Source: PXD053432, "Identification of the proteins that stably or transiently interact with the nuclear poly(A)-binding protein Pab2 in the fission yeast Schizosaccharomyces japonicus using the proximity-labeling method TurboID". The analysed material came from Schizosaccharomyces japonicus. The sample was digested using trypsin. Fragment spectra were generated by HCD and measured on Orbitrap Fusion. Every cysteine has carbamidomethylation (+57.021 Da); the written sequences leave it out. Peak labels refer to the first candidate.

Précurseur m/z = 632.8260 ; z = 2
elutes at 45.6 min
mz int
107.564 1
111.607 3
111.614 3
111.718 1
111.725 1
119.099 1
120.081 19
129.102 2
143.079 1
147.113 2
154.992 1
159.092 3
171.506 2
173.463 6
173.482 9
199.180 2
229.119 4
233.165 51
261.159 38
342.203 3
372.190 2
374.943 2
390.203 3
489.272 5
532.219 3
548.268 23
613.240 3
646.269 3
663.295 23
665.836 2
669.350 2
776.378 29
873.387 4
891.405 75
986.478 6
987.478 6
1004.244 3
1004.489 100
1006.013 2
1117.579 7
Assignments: {"120.08": "imm F", "129.10": "y1-H2O", "147.11": "y1", "229.12": "internal-ID", "233.17": "a2", "261.16": "b2", "342.20": "internal-LID", "372.19": "y3-H2O", "390.20": "y3", "489.27": "b4", "548.27": "y5", "646.27": "y6-NH3", "663.30": "y6", "776.38": "y7", "873.39": "y8-H2O", "891.41": "y8", "986.48": "b9-H2O", "987.48": "b9-H2O 13C", "1004.49": "b9", "1117.58": "y10"}
Rank 1: FLIDLDGTENK - firm
Mods: none
Formula: C56H89N13O20
Precursor error: +2.2 ppm
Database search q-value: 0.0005
Neutral mass: 1263.637 Da
Order not fixed by the main ion series: G7-T8